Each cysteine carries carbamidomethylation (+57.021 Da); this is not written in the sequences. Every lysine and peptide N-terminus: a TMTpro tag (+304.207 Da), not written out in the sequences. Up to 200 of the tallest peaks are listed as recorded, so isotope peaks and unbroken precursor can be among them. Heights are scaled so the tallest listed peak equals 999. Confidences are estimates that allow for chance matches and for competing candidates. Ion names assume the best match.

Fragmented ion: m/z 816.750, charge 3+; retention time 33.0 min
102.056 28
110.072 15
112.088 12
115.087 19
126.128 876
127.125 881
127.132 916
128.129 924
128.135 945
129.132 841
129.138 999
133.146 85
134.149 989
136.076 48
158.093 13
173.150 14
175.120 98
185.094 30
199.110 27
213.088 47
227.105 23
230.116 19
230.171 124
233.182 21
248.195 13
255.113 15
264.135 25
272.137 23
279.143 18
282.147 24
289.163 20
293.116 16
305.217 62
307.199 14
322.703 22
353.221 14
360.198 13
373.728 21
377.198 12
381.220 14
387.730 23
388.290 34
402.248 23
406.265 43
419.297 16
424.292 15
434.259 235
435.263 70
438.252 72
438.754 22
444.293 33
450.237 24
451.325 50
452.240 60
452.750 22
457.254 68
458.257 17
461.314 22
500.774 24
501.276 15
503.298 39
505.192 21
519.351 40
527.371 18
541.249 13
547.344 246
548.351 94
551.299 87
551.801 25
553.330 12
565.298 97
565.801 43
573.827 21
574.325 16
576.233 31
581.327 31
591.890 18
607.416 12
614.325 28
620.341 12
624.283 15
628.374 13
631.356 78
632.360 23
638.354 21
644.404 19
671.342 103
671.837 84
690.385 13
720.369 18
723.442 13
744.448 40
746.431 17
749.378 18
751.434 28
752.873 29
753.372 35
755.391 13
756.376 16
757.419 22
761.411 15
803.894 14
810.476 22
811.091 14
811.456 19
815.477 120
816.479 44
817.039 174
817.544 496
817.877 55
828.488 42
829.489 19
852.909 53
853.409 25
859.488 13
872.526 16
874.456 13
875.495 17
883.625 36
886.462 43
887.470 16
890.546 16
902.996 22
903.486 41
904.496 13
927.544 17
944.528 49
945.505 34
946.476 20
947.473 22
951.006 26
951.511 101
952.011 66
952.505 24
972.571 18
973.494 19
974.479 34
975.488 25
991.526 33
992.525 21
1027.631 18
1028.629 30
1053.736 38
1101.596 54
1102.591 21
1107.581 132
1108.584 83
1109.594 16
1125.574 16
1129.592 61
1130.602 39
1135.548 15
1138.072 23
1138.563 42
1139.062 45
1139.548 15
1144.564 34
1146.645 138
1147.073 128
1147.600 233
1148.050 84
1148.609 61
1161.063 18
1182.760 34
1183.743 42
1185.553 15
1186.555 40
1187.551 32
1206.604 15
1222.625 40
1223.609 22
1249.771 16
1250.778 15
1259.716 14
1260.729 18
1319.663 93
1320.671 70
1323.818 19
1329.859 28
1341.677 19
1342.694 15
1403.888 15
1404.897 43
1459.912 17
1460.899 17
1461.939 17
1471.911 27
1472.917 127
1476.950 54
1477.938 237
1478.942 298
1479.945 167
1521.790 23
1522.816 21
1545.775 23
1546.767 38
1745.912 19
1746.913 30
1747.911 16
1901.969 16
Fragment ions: 175.120 -> y1 | 289.163 -> y2 | 402.248 -> y3 | 503.298 -> y4 | 631.356 -> y5 | 744.448 -> y6 | 944.528 -> y8 | 1107.581 -> y9 | 1222.625 -> y10 | 1319.663 -> y11 | 1545.775 -> y13 | 461.314 -> b1 | 387.730 -> b4++ | 903.486 -> b5 | 452.240 -> b5++ | 500.774 -> b6++ | 1129.592 -> b7 | 565.298 -> b7++ | 1341.677 -> b9 | 671.342 -> b9++ | 752.873 -> b10++ | 852.909 -> b12++ | 973.494 -> b14++ | 158.093 -> y1-NH3 | 272.137 -> y2-NH3 | 614.325 -> y5-NH3 | 628.374 -> b3-NH3 | 757.419 -> b4-NH3 | 886.462 -> b5-NH3 | 875.495 -> a5 | 1101.596 -> a7 | 811.091 -> precursor-NH3+++ | 505.192 -> EPDY internal | 576.233 -> PDYEA internal | 102.056 -> imm(E) | 112.088 -> imm(R-NH3) | 136.076 -> imm(Y) | 305.217 -> tag ion | 126.128 -> reporter ion | 127.125 -> reporter ion | 127.132 -> reporter ion | 128.129 -> reporter ion | 128.135 -> reporter ion | 129.132 -> reporter ion | 129.138 -> reporter ion | 133.146 -> reporter ion | 134.149 -> reporter ion | 501.276 -> b6++ M+1 | 565.801 -> b7++ M+1 | 632.360 -> y5 M+1 | 753.372 -> b10++ M+1 | 853.409 -> b12++ M+1 | 887.470 -> b5-NH3 M+1 | 904.496 -> b5 M+1 | 1102.591 -> a7 M+1 | 1108.584 -> y9 M+1 | 1109.594 -> y9 M+2 | 1130.602 -> b7 M+1 | 1320.671 -> y11 M+1 | 1546.767 -> y13 M+1
Sequences that fit:
1) RPSEEPEPDYEAIQTLNR - 99%
Mods: only the fixed ones; Formula: C99[13C]7H167N27[15N]2O37; Calculated monoisotopic mass: 2447.2253 Da; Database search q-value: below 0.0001; From protein: Phosphoprotein associated with glycosphingolipid-enriched microdomains 1 (Pag1, Q3U1F9); Location: 377-394; Measured neutral mass: 2447.228 Da; Order not shown by the fragments: P2-E4, E11-A12

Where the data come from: Source organism: Mus musculus. Digestion of the proteins employed trypsin. The instrument used was Orbitrap Fusion Lumos.